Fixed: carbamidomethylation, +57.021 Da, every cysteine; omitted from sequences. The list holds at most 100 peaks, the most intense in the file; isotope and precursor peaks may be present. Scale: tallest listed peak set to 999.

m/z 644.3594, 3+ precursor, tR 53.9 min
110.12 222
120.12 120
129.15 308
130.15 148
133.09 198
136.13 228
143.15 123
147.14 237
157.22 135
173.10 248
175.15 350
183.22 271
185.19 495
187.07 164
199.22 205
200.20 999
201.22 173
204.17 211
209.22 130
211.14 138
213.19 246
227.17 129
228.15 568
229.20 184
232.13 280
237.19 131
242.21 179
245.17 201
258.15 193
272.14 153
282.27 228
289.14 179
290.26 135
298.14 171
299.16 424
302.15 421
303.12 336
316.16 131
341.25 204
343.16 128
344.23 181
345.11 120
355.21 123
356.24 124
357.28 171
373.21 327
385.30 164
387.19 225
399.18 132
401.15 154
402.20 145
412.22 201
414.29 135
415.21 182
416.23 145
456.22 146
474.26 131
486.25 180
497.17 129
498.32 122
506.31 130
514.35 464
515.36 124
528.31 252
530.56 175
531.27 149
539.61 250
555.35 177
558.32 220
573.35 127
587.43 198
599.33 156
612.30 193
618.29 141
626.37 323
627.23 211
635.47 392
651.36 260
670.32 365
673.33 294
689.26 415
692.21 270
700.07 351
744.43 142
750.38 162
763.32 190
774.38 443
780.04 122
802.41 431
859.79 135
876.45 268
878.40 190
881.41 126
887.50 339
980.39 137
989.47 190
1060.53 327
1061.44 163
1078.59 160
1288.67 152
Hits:
* VLCAAQPLSIQVHPNKR (prob. 99%)
PTMs: only the fixed ones | Backbone bonds with an ion: 9 of 16 | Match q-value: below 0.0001 | Stretches of unproven order: V1-L2, A5-Q6, P7-L8, S9-Q11, P14-K16
Identified fragments: immonium H at 110.12; y1 at 175.15; a2 at 185.19; b2 at 213.19; b3-H2O at 355.21; b3 at 373.21; y4 at 514.35; y5 at 651.36; y13 2+ at 744.43; y6 at 750.38; y14 2+ at 780.04; y9 at 1078.59; y11 at 1288.67

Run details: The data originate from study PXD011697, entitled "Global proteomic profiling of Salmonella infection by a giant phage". Sample from Salmonella phage SPN3US. The sample: material: cells; medium: M9CA medium with glucose. Proteolytic enzyme: trypsin. The mass spectrometer was Orbitrap Fusion Lumos. MS2 resolution: low (0.5 m/z tolerance).